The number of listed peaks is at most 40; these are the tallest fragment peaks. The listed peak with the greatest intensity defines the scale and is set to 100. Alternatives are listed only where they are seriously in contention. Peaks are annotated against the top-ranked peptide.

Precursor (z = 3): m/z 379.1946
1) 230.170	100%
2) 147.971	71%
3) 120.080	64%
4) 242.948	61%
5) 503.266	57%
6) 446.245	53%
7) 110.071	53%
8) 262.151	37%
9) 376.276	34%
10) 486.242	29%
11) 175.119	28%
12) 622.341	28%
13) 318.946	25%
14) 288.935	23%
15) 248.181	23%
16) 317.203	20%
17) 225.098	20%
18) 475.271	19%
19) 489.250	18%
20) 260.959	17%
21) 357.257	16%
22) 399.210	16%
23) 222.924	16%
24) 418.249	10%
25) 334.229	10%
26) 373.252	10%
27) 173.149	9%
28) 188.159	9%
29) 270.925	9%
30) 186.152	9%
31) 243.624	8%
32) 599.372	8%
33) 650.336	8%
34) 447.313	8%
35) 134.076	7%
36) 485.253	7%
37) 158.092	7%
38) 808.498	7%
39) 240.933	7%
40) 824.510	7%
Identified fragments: 175.119 y1 +R, 262.151 y2 +S, 399.210 y3 +H, 486.242 y4 +S, 243.624 y4(2+), 317.203 b1 +(+229.16)-S, 446.245 b2 +E, 503.266 b3 +G, 650.336 b4 +F, 158.092 y1-17, 485.253 b3-18, 418.249 a2, 475.271 a3, 622.341 a4, 225.098 internal SH, 110.071 imm H, 120.080 imm F, 230.170 tag ion
Possible peptides:
  (+229.16)-SEGFSHSR: 0.99
Calculated monoisotopic mass: 1134.5621 Da
Precursor error: -0.1 ppm
Matched intensity: 58%
Cleavages seen: 7 of 7
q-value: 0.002
Protein match: Sequestosome-1 (SQSTM1, A0A8C0QJ48)
Organism: Canis lupus
Termini: one end was not made by the enzyme
Residues whose order the peaks leave open: none

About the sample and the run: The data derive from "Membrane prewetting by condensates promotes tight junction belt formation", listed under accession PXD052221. This one is from Canis lupus familiaris. Recorded for this sample: strain: MDCK-II. The digest was prepared with trypsin. What were the spectra measured on? Orbitrap Fusion Lumos.